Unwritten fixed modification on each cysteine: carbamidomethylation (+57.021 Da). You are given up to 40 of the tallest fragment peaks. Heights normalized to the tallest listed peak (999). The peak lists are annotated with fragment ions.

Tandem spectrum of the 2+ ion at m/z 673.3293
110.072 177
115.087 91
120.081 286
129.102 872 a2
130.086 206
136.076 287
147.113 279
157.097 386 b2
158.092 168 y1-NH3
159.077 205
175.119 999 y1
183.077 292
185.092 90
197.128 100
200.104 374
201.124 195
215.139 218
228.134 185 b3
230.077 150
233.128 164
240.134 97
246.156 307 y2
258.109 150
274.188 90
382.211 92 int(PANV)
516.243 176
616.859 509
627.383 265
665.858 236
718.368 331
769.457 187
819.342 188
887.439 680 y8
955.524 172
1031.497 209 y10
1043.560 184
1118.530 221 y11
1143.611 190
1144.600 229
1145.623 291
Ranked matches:
1) GVASGSPANVMEAR, probability 0.90
Modifications: none
Molecular formula: C54H92N18O20S
Theoretical neutral mass: 1344.6456 Da
Explained intensity: 39%
Backbone bonds with an ion: 6 of 13
Order taken from the database: G1-V2, G5-S6, P7-E12

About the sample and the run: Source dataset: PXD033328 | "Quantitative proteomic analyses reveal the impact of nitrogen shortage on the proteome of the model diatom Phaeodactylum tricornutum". The analysed material came from Phaeodactylum tricornutum. Sample details: strain: Pt1 CCMP2561; material: cells; time: 7 days. Cleaved with trypsin. Spectra were acquired by HCD fragmentation; the instrument was Q Exactive HF.